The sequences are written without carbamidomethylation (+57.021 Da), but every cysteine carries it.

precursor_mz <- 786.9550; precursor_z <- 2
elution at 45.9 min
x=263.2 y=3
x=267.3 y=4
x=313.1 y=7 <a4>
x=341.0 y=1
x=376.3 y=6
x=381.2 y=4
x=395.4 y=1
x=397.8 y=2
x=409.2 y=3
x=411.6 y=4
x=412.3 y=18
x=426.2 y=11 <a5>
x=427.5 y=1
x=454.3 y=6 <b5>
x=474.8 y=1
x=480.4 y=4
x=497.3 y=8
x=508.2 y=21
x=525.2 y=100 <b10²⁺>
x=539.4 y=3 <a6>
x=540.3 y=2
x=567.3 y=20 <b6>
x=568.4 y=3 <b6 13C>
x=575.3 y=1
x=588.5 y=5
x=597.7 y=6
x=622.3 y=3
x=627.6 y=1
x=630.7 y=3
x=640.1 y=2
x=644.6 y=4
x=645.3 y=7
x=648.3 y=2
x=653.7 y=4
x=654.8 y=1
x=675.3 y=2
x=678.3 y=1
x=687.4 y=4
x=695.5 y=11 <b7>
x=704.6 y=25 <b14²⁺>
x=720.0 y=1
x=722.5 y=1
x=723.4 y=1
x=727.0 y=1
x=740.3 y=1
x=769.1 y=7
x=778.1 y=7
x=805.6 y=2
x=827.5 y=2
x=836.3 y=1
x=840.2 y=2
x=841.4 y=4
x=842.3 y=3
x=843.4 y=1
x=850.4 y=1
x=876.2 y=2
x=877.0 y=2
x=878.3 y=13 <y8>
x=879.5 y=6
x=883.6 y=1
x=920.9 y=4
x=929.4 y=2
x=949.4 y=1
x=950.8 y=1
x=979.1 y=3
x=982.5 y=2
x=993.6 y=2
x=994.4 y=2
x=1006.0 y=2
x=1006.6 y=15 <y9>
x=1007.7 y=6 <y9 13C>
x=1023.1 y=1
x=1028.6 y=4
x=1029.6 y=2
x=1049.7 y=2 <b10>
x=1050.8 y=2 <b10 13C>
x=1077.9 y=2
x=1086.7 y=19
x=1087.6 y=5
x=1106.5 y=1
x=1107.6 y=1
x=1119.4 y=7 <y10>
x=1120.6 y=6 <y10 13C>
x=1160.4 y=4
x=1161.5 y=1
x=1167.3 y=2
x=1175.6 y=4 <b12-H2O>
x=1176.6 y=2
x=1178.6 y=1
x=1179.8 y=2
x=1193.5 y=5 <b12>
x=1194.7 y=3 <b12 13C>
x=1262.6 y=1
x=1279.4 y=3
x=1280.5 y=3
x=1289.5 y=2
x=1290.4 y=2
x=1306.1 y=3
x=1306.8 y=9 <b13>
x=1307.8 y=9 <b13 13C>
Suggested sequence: GLLGLIKPQEGSITF [0.99]
Modified residues: none; Precursor mass error: +2.0 ppm; Share of listed intensity explained: 50%; Bonds covered: 7 of 14; Residues the ladder does not order: G1-L5, P8-E10, G11-S12

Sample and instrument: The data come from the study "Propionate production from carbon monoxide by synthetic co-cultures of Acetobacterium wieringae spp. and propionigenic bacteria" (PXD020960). The study covers Acetobacterium wieringae and Anaerotignum neopropionicum DSM 3847. Sample conditions: strain: Acetobacterium wieringae strain JM + Anaerotignum neopropionicum DSM 3847; material: cell pellet; treatment: carbon monoxide with 20 mM acetate; medium: basal medium with 1 mM formate, 0.1 g/L yeast extract, 20 mM acetate, CO/N2/CO2 (50:30:20) headspace; time: day 4; extract: SDS lysate, in-gel trypsin digest; fraction: gel slice 1. Proteolysis: trypsin. These are CID spectra acquired on LTQ Orbitrap. The fragment scans are low resolution (about ±0.5 m/z).